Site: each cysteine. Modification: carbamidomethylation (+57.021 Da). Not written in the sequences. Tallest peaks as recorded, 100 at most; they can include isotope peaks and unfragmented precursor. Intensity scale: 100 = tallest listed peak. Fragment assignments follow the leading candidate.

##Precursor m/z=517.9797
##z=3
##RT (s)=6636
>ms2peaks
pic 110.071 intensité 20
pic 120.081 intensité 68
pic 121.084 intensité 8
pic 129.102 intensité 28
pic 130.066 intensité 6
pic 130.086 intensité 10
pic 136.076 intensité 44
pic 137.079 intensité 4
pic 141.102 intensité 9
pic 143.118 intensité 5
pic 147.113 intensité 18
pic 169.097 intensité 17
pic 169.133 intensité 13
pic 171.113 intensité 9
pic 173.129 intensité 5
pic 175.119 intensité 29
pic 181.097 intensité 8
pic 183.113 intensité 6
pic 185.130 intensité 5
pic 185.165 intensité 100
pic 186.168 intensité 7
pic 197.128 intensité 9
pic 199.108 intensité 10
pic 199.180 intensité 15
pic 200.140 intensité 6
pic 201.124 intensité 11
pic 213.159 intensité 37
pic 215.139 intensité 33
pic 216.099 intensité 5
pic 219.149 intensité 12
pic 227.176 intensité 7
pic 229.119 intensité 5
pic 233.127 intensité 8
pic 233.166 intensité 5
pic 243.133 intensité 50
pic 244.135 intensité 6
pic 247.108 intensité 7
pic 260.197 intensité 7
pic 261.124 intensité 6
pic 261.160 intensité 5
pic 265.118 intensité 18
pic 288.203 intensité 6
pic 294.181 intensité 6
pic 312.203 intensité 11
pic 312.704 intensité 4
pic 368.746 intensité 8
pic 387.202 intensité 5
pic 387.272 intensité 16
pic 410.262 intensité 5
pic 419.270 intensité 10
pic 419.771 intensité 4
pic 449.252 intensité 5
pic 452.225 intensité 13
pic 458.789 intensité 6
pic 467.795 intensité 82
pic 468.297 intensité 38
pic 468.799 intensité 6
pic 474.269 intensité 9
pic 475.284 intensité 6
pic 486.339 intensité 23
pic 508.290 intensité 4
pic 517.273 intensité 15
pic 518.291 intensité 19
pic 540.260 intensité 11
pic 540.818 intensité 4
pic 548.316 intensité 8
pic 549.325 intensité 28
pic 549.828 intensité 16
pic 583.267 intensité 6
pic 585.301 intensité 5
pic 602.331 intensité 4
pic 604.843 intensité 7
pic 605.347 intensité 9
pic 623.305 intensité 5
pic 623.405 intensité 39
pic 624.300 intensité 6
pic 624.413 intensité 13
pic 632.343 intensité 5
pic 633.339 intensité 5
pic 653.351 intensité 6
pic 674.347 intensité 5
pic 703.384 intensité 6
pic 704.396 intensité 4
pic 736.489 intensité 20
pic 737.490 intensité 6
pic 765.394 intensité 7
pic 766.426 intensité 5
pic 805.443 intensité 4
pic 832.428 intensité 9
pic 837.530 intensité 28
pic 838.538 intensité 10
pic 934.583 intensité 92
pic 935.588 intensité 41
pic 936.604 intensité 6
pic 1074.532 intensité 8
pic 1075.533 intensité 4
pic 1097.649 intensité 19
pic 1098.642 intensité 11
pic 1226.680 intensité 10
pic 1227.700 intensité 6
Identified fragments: 175.119: y1 +R, 288.203: y2 +L, 387.272: y3 +V, 486.339: y4 +V, 623.405: y5 +H, 312.203: y5 2+, 736.489: y6 +L, 368.746: y6 2+, 837.530: y7 +T, 419.270: y7 2+, 934.583: y8 +P, 467.795: y8 2+, 1097.649: y9 +Y, 549.325: y9 2+, 1226.680: y10 +E, 213.159: b2 +VI, 410.262: y7-H2O 2+, 458.789: y8-H2O 2+, 540.818: y9-NH3 2+, 604.843: y10-H2O 2+, 185.165: a2, 171.113: internal PT-CO, 181.097: internal PT-H2O, 197.128: internal TL-H2O, 199.108: internal PT, 199.180: internal II-CO, 215.139: internal TL, 227.176: internal II, 233.127: internal YP-CO, 243.133: internal IE, 261.124: internal YP, 449.252: internal PTLH, 548.316: internal PTLHV, 110.071: imm H, 136.076: imm Y, 137.079: imm Y isotope, 186.168: a2 isotope, 244.135: internal IE isotope, 312.704: y5 2+ isotope, 419.771: y7 2+ isotope, 468.297: y8 2+ isotope, 468.799: y8 2+ 2nd isotope, 549.828: y9 2+ isotope, 605.347: y10-H2O 2+ isotope, 624.413: y5 isotope, 737.490: y6 isotope, 838.538: y7 isotope, 935.588: y8 isotope
Match: VIIEYPTLHVVLR (almost certain)
Mods: none | Theoretical neutral mass: 1550.9184 Da | Bond coverage: 11 of 12 | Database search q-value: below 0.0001 | Organism: Mus musculus | Measured neutral mass: 1550.917 Da | Stretches of unproven order: V1-I2

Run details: This one is from Mus musculus. The peptides come from proteins digested with trypsin. Spectra were acquired by HCD fragmentation; the instrument was Orbitrap Exploris 480.